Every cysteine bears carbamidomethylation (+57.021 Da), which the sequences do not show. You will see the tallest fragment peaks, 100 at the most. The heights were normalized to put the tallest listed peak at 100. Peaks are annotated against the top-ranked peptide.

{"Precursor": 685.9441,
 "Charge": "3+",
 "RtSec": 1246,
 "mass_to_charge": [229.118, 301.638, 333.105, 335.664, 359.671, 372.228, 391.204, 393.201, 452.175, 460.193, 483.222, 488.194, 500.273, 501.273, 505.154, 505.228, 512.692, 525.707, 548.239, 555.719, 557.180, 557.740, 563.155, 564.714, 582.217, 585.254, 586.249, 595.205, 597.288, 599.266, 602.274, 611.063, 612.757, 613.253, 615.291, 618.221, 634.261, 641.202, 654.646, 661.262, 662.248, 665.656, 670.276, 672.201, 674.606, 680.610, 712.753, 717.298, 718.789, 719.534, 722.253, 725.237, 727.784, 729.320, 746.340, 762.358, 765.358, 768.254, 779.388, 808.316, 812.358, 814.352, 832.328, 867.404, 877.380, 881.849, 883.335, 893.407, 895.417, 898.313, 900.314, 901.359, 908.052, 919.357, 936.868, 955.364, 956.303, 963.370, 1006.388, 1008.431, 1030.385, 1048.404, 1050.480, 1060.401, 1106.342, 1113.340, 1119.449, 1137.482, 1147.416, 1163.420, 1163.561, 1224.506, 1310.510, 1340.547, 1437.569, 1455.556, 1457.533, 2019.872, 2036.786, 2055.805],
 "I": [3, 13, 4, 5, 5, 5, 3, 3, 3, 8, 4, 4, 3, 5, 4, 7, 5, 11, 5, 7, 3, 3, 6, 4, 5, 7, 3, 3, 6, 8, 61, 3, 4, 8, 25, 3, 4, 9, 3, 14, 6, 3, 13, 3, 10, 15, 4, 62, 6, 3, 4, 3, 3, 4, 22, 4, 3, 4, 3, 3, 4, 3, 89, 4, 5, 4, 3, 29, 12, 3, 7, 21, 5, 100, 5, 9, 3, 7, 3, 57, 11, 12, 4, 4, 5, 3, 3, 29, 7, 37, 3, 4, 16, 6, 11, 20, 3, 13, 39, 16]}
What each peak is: 505.228 -> y4, 602.274 -> y5, 301.638 -> y5++, 717.298 -> y6, 832.328 -> y7, 919.357 -> y8, 460.193 -> y8++, 1048.404 -> y9, 1163.420 -> y10, 582.217 -> y10++, 1310.510 -> y11, 500.273 -> b4, 615.291 -> b5, 746.340 -> b6, 893.407 -> b7, 1008.431 -> b8, 1137.482 -> b9, 1224.506 -> b10, 612.757 -> b10++, 670.276 -> b11++, 727.784 -> b12++, 955.364 -> b16++, 488.194 -> y4-NH3, 585.254 -> y5-NH3, 901.359 -> y8-H2O, 1030.385 -> y9-H2O, 712.753 -> y12-NH3++, 963.370 -> y16-NH3++, 597.288 -> b5-H2O, 729.320 -> b6-NH3, 1119.449 -> b9-H2O, 661.262 -> b11-H2O++, 718.789 -> b12-H2O++, 881.849 -> b15-H2O++
Top hit: LKEEDMFDESDDPDNEK, 0.99
Mods: none
Precursor error: -7.7 ppm
Explained intensity: 64%
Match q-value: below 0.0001
Species: Periconia digitata

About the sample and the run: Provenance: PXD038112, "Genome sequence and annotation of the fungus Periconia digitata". The sample comes from Periconia digitata. Mycelium ground in liquid nitrogen, sequential Tris/NaCl/urea/guanidine extraction, reduction, alkylation, trypsin digestion, C18 cleanup; nanoUHPLC timsTOF Pro PASEF DDA, Aurora C18 column, 57 min gradient. Sample conditions: strain: Y3 (CNCM I-4278); material: mycelium. Protease used: trypsin. Acquisition was done on timsTOF Pro.